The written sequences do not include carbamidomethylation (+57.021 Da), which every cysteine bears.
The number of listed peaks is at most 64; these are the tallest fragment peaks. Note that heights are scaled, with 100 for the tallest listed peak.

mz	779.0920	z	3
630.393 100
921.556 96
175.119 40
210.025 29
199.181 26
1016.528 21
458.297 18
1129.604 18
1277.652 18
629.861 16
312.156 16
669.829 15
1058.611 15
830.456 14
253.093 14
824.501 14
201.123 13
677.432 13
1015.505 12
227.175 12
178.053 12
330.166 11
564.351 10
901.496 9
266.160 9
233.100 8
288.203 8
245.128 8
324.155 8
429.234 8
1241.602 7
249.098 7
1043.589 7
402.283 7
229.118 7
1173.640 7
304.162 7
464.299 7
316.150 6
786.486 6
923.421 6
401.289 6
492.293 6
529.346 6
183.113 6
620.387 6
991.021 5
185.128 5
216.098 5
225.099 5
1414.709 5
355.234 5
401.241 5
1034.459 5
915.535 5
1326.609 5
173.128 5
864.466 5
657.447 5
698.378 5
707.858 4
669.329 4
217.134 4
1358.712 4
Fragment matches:
175.12: y1 +R
288.20: y2 +I
401.29: y3 +I
564.35: y4 +Y
677.43: y5 +I
824.50: y6 +F
921.56: y7 +P
1058.61: y8 +H
1173.64: y9 +D
1358.71: y11 +NA
991.02: y16²⁺
227.18: b2 +IL
355.23: b3 +Q
492.29: b4 +H
620.39: b5 +K
864.47: b7 +DE
1277.65: b11
1414.71: b12 +H
707.86: b12²⁺
199.18: a2
464.30: a4
Call: ILQHKDELNADHPFIYIIR
Certainty: confident
PTMs: none
Monoisotopic mass: 2334.2485 Da
Mass error: +2.4 ppm
Cleavages seen: 15 of 18
Source protein: Serpin B5 (SERPINB5, P36952)
Position in protein: 341-359
Organism: Homo sapiens
Order not fixed by the main ion series: D6-E7, N9-A10

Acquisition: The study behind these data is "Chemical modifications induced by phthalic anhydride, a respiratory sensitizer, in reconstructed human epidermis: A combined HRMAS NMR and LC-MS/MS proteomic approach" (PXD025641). The sample analysed here came from Homo sapiens. The sample: material: reconstructed human epidermis; treatment: phthalic anhydride (13C). Proteins were digested with trypsin. The instrument used was Q Exactive HF.